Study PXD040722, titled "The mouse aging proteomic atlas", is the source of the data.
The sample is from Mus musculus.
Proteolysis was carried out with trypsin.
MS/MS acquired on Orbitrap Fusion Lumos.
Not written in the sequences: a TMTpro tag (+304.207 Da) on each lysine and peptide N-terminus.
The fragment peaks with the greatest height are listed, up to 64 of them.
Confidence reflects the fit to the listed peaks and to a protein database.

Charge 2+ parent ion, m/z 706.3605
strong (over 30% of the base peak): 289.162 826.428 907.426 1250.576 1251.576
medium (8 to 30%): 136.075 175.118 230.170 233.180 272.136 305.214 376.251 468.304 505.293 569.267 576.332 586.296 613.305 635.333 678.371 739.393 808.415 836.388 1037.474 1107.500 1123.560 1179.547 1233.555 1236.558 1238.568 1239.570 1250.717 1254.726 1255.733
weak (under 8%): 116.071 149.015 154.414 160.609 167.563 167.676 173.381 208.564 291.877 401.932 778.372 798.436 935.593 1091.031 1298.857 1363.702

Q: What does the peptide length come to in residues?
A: Peptide length = 10 residues.

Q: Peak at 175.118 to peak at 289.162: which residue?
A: The two peaks differ by 114.044; this matches asparagine (N), residue mass 114.043.

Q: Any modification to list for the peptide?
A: The answer is no.

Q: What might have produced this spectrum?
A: AEAYSPAENR 0.99

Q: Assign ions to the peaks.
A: {"y2+": 289.162, "y8+": 907.426, "b5+": 826.428, "y1+": 175.118, "b4+": 739.393, "b1+": 376.251, "b2+": 505.293, "b3+": 576.332, "y7+": 836.388, "cleaved tag": 305.214, "b5-H2O+": 808.415, "y5-NH3+": 569.267, "y5+": 586.296, "b8+": 1123.560, "imm(Y)": 136.075, "y2-NH3+": 272.136, "a5+": 798.436}

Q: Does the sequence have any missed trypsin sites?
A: None present.

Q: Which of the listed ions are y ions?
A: y1, y2, y5, y7 and y8.

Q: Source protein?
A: ATP-binding cassette sub-family D member 2 (Abcd2, Q61285), residues 54 to 63.